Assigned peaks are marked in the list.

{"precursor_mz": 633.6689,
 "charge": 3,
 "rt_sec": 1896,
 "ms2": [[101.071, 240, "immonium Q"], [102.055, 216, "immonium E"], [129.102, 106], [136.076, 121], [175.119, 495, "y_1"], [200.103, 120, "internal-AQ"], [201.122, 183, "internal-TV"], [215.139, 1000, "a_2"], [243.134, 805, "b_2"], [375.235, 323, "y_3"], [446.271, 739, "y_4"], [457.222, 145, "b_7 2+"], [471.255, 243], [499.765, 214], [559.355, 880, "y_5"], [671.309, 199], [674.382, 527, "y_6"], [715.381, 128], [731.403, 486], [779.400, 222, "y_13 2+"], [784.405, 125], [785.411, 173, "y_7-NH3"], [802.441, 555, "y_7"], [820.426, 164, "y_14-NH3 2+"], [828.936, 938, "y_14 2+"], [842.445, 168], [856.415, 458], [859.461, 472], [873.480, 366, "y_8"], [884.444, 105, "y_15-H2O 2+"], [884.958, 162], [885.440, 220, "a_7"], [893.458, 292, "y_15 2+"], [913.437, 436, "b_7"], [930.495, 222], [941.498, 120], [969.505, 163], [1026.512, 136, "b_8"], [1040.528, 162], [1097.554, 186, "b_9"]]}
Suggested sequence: LEVERD[Carbamidomethyl]NLAQDLATVR [40%] or LEVE[Carbamidomethyl]RDNLAQDLATVR [35%]
Measured neutral mass: 1897.985 Da

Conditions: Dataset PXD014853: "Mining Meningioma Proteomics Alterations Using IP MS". The sample comes from Homo sapiens. Sample conditions: material: brain tumor tissue lysate; treatment: immunoprecipitation with anti-ANXA2 antibody; extract: ANXA2 immunoprecipitate, SDS-PAGE separated. Digestion protease: trypsin. Fragmentation: HCD; instrument: Q Exactive.